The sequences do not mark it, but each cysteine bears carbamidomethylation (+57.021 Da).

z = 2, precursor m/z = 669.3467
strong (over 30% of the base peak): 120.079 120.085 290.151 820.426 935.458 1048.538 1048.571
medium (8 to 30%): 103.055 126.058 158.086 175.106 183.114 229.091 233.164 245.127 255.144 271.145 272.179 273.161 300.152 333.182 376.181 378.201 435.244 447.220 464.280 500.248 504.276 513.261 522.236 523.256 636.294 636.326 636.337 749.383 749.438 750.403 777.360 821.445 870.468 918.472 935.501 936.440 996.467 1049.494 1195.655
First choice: AAFLDALNSYPR
Certainty: firm
Elemental formula: C61H92N16O18
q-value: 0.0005
Peak labels: y7 = 820.426, immonium F = 120.079, y8 = 935.458, b3 = 290.151, y9 = 1048.538, y6 = 749.383, y10 = 1195.655, y5 = 636.326, b10-NH3 = 1049.494, y4-H2O = 504.276, y1-NH3 = 158.086, y2-NH3 = 255.144, y2 = 272.179, int(LDA) = 300.152, y3 = 435.244, int(AFLD) = 447.220, b5-H2O = 500.248, y8-NH3 = 918.472

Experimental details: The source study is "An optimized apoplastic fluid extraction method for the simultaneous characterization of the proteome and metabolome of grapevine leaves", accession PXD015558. Organism: Vitis vinifera. The digestion used trypsin. Run on TripleTOF 6600.